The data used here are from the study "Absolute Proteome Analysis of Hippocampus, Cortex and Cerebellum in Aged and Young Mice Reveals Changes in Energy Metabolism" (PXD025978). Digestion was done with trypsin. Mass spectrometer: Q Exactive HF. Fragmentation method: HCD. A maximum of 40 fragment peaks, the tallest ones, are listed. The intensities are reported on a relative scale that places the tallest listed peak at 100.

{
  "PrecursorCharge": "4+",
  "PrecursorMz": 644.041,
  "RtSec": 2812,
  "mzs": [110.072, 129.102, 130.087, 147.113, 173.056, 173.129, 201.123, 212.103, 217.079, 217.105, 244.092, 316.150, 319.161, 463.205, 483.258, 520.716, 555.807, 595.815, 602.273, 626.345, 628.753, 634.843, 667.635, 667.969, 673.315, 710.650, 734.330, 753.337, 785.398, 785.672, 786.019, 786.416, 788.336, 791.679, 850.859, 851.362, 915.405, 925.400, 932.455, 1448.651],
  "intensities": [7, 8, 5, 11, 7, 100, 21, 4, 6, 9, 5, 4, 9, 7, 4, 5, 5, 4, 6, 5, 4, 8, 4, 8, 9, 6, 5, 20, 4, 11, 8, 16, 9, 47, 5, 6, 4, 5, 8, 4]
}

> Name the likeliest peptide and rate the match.
SLDGAEFSRPASVSEN(+0.98)HDAGPEGDK
Probability: 98%
Other possibilities: none

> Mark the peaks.
110.072 (imm(H)) | 129.102 (y1-H2O) | 130.087 (y1-NH3) | 147.113 (y1) | 173.056 (int. DG) | 173.129 (a2) | 201.123 (b2) | 244.092 (int. DGA) | 316.150 (b3) | 319.161 (y3) | 463.205 (y9++) | 520.716 (y10++) | 602.273 (y6) | 628.753 (y12++) | 667.635 (y19+++) | 667.969 (y19+++ isotope) | 673.315 (y7) | 710.650 (y20+++) | 734.330 (y21+++) | 753.337 (y22+++) | 788.336 (y8) | 791.679 (y23+++) | 925.400 (y9)

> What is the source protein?
Band 4.1-like protein 1 (Epb41l1, Q9Z2H5), residues 430 to 454.

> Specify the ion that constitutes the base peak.
You are looking at a2 at m/z 173.129, which corresponds to the first 2 residues (SL), charge 1+, minus CO.

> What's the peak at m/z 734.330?
m/z 734.330 corresponds to y21+++, i.e. the last 21 residues (AEFSRPASVSENHDAGPEGDK), charge 3+.

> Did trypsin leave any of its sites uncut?
None.